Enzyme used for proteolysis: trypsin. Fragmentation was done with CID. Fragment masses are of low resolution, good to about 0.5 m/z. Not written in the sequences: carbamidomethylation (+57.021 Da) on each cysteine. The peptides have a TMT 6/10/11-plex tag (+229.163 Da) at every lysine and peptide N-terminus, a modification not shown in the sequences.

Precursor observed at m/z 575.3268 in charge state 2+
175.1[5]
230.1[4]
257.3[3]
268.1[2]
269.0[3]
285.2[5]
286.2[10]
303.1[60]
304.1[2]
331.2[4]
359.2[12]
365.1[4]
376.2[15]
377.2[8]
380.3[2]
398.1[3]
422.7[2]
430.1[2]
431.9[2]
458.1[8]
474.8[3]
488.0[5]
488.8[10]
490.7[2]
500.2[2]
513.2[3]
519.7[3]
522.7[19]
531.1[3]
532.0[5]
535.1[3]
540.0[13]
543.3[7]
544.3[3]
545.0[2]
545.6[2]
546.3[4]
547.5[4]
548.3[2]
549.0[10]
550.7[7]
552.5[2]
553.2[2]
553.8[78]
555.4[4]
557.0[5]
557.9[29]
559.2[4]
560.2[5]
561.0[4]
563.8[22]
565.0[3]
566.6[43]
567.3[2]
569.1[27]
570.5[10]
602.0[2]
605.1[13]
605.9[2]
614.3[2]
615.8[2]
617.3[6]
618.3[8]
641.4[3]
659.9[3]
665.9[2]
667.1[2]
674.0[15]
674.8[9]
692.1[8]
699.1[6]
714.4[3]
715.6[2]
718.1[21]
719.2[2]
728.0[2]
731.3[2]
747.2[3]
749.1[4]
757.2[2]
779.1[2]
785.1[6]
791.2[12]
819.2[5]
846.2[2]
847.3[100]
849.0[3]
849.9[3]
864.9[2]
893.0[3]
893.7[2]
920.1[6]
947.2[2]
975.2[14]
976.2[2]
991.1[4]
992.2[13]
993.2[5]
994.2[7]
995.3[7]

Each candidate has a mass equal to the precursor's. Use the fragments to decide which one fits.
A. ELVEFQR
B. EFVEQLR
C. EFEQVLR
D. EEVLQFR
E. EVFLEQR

E, i.e. EVFLEQR. Count of matched b and y ions: 6 for A, 6 for B, 4 for C, 6 for D and 12 for E.

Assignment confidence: 90%
Explained peaks: y1 at 175.1, y2 at 303.1, b1 at 359.2, a2 at 430.1, y3 at 431.9, b2 at 458.1, precursor-18(2+) at 566.6, b3 at 605.1, y5 at 692.1, b4 at 718.1, b4 isotope at 719.2, y6 at 791.2, b5 at 847.3, b6 at 975.2, b6 isotope at 976.2